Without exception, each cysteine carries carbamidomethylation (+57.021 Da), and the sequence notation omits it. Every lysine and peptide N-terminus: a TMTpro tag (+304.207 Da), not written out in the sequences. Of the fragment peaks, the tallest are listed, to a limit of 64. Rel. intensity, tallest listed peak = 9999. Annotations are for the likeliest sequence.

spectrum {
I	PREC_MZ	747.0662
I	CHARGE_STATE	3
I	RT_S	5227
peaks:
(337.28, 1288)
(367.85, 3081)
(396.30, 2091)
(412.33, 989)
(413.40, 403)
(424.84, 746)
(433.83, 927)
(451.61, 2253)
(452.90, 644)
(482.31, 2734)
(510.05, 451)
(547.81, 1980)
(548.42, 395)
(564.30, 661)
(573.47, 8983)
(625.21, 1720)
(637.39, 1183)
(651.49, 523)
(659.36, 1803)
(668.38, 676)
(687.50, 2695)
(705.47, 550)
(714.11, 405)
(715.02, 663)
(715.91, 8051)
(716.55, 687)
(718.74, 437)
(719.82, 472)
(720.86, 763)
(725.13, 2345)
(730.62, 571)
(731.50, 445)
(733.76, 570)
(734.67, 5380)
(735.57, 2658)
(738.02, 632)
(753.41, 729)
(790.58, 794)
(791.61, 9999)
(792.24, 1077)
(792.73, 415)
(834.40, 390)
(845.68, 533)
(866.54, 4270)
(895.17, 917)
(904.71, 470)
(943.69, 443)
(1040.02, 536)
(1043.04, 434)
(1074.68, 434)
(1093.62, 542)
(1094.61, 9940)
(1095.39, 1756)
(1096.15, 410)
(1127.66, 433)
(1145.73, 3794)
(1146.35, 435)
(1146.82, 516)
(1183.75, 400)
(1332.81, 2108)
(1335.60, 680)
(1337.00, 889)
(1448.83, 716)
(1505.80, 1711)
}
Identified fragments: {"y2 +WK": 637.39, "y3 +P": 734.67, "y3^2+": 367.85, "y4 +G": 791.61, "y4^2+": 396.30, "y5 +L": 904.71, "y5^2+": 452.90, "y8 +PGS": 1145.73, "y8^2+": 573.47, "y10^2+ +PM": 687.50, "b3 +M(ox)AQ": 651.49, "b5 +TN": 866.54, "b5^2+": 433.83, "b6^2+ +P": 482.31, "b7 +M": 1094.61, "b7^2+": 547.81, "b9^2+ +PG": 625.21, "b10 +S": 1335.60, "b10^2+": 668.38, "b11 +L": 1448.83, "b11^2+": 725.13, "b12 +G": 1505.80, "b12^2+": 753.41, "b14^2+ +PW": 895.17, "b10-H2O^2+": 659.36, "b11-H2O^2+": 715.91, "y3 isotope": 735.57}
Matches:
* M(ox)AQTNPMPGSLGPWK 99%
Mods: oxidation on M1 | Cleavages seen: 10 of 14 | Measured neutral mass: 2238.177 Da | Order not shown by the fragments: M1-Q3, T4-N5, P8-G9

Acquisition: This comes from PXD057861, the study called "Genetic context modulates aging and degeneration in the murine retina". The analysed material came from Mus musculus. Digestion of the proteins employed trypsin. Data were collected with CID fragmentation on Orbitrap Eclipse. Expect fragment mass errors of up to 0.5 m/z.